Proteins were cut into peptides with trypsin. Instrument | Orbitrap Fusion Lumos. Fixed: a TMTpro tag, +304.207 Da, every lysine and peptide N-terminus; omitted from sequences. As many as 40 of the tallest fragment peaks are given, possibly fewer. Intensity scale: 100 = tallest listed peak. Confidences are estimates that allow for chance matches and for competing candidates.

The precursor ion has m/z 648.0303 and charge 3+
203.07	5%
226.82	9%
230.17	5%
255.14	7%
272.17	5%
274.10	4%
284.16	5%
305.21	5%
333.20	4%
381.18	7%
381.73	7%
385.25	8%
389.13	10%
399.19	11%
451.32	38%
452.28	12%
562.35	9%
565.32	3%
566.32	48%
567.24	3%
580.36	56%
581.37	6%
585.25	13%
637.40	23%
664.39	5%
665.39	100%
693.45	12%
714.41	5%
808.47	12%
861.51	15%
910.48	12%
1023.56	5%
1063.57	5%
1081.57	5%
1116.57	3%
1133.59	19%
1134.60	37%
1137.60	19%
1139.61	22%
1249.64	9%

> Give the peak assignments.
451.32,y1
580.36,y2
693.45,y3
808.47,y4
1081.57,y7
452.28,b1
566.32,b2
665.39,b3
861.51,b5
1063.57,b7
1249.64,b9
562.35,y2-H2O
637.40,a3
203.07,SD internal
274.10,SDA internal
284.16,PVS internal
389.13,SDAD internal
399.19,PVSD internal
585.25,PVSDAD internal
305.21,cleaved tag

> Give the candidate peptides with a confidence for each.
FNVPVSDADIEK, near certain
Apparently also in the isolation window: FELSEIPR, charge 2, m/z 647.87; its peaks: y2 272.17, y3 385.25, y6 714.41, b5 910.48, b6 1023.56